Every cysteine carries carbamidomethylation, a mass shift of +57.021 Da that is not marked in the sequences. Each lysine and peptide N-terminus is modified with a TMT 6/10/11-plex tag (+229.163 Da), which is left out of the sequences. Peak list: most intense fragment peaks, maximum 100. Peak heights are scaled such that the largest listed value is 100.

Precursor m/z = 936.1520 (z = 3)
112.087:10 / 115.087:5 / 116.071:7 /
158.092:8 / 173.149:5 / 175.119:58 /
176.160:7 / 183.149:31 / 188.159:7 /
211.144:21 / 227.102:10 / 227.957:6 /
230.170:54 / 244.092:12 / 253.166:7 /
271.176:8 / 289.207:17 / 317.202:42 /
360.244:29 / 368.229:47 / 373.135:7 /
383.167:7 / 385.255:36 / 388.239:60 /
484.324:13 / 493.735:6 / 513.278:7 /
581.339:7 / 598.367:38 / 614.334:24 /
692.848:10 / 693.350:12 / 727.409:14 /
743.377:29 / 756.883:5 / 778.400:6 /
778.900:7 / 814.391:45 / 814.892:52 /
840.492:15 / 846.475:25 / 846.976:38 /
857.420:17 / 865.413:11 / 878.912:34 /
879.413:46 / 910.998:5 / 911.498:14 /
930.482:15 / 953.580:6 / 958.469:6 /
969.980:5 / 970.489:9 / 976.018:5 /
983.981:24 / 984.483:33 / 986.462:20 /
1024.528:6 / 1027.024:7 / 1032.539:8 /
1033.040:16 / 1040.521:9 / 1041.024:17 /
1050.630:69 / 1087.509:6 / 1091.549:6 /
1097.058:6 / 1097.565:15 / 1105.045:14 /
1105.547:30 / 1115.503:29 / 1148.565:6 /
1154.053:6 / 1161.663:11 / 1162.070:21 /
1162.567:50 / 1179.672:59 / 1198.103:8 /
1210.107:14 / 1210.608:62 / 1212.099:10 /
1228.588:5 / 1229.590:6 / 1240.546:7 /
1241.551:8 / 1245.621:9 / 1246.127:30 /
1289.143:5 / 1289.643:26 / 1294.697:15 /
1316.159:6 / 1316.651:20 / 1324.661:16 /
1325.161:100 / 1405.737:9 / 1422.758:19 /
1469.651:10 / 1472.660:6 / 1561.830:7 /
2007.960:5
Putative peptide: SAPEENEELRQDEPLLENVPIR
Estimated probability: 99%
Bond coverage: 19 of 21; Protein: LD19715p (TwdlF, Q9VMZ5); Cleavage: one end was not made by the enzyme
Fragment annotation:
m/z 112.087: R-NH3 immonium
m/z 158.092: y1-NH3
m/z 175.119: y1
m/z 183.149: PL-CO internal
m/z 211.144: PL internal
m/z 227.102: PE internal
m/z 230.170: whole tag
m/z 244.092: EN internal
m/z 271.176: y2-NH3
m/z 289.207: a1
m/z 317.202: b1
m/z 360.244: a2
m/z 368.229: y3-NH3
m/z 373.135: EEN internal
m/z 385.255: y3
m/z 388.239: b2
m/z 484.324: y4
m/z 513.278: LRQD internal
m/z 581.339: y5-NH3
m/z 598.367: y5
m/z 614.334: b4
m/z 692.848: b10²⁺
m/z 693.350: b10²⁺+i
m/z 727.409: y6
m/z 743.377: b5
m/z 756.883: b11²⁺
m/z 814.391: b12²⁺
m/z 814.892: b12²⁺+i
m/z 840.492: y7
m/z 846.475: y14²⁺
m/z 846.976: y14²⁺+i
m/z 857.420: b6
m/z 878.912: b13²⁺
m/z 879.413: b13²⁺+i
m/z 910.998: y15²⁺
m/z 930.482: precursor-NH3³⁺
m/z 953.580: y8
m/z 958.469: a7
m/z 983.981: b15²⁺
m/z 984.483: b15²⁺+i
m/z 986.462: b7
m/z 1032.539: y17²⁺
m/z 1033.040: y17²⁺+i
m/z 1040.521: b16²⁺
m/z 1041.024: b16²⁺+i
m/z 1050.630: y9
m/z 1087.509: a8
m/z 1097.058: y18²⁺
m/z 1097.565: y18²⁺+i
m/z 1105.045: b17²⁺
m/z 1105.547: b17²⁺+i
m/z 1115.503: b8
m/z 1161.663: y10-H2O
m/z 1162.070: b18²⁺
m/z 1162.567: b18²⁺+i
m/z 1179.672: y10
m/z 1210.107: y20²⁺
m/z 1228.588: b9
m/z 1229.590: b9+i
m/z 1245.621: y21²⁺
m/z 1294.697: y11
m/z 1405.737: y12-NH3
m/z 1422.758: y12
m/z 1561.830: y13-NH3

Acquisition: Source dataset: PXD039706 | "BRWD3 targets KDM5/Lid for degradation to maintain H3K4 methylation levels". Species sampled: Drosophila melanogaster. Recorded for this sample: material: embryos; time: 18-24 h after egg laying; extract: anti-HA immunoprecipitation; mixed conditions: BRWD3-HA IP and Oregon-R control IP, 3 replicates each. Digestion was done with trypsin. Acquisition details: instrument Orbitrap Fusion, fragmentation HCD.